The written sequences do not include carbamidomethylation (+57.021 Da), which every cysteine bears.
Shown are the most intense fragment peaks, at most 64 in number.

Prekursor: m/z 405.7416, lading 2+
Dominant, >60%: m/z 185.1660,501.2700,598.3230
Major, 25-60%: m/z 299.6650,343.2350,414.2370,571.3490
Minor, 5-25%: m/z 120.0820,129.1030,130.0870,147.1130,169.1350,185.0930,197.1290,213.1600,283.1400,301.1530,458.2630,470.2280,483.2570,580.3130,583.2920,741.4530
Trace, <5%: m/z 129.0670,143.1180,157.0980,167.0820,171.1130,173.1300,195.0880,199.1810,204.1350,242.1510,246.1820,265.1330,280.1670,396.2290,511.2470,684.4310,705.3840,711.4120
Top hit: VLPSLN(-17.03)GK
Probability correct: 0.75
Neutral mass: 809.469 Da
Fragment ions:
129.1030  y1-H2O
130.0870  y1-NH3
147.1130  y1
157.0980  internal-PS-CO
167.0820  internal-PS-H2O
185.0930  internal-PS
185.1660  a2
204.1350  y2
213.1600  b2
283.1400  y3-H2O
299.6650  y6 2+
301.1530  y3
396.2290  y4-H2O
414.2370  y4
483.2570  y5-H2O
501.2700  y5
580.3130  y6-H2O
598.3230  y6
711.4120  y7

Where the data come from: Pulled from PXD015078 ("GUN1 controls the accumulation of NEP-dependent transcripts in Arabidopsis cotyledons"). Sample species: Arabidopsis thaliana. Sample details: strain: Col-0; genotype: wild type; material: seedlings (cotyledons); treatment: lincomycin; time: 6 days after sowing; extract: soluble protein fraction. Protease used: trypsin. The instrument used was Q Exactive.